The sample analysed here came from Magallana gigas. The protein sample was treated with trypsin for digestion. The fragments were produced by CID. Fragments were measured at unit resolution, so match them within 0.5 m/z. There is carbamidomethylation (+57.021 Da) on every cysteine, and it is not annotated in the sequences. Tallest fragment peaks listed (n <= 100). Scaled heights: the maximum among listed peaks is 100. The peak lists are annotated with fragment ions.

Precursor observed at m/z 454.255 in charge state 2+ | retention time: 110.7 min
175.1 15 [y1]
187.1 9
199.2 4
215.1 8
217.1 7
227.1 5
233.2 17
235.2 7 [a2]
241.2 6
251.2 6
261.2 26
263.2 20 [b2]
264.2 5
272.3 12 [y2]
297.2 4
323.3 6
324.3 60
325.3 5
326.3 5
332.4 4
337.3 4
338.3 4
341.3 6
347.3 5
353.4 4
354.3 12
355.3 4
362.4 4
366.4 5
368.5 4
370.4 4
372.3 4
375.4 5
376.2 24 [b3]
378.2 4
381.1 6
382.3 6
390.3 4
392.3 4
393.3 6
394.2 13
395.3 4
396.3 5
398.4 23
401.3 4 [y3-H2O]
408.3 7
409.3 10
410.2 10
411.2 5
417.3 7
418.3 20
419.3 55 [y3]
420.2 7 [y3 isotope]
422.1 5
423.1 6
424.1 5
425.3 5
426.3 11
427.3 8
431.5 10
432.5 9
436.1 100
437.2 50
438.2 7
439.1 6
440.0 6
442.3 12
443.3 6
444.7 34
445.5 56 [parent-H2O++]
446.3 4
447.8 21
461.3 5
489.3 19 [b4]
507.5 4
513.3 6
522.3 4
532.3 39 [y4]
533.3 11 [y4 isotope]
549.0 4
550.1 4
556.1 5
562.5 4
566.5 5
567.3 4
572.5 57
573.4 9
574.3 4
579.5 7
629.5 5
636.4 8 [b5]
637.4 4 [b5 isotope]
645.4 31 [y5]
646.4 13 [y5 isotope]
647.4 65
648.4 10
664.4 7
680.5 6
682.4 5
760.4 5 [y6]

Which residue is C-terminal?
Arginine, i.e. R.

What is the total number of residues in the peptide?
A total of 7 residues.

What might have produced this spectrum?
1. FDILFPR (confidence 0.98)

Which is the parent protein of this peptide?
Uncharacterized protein (A0A8W8IVB7), residues 109 to 115.

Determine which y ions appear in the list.
y1, y2, y3, y4, y5 and y6.

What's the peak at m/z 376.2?
The ion at m/z 376.2 is b3, corresponding to the first 3 residues (FDI), charge 1+.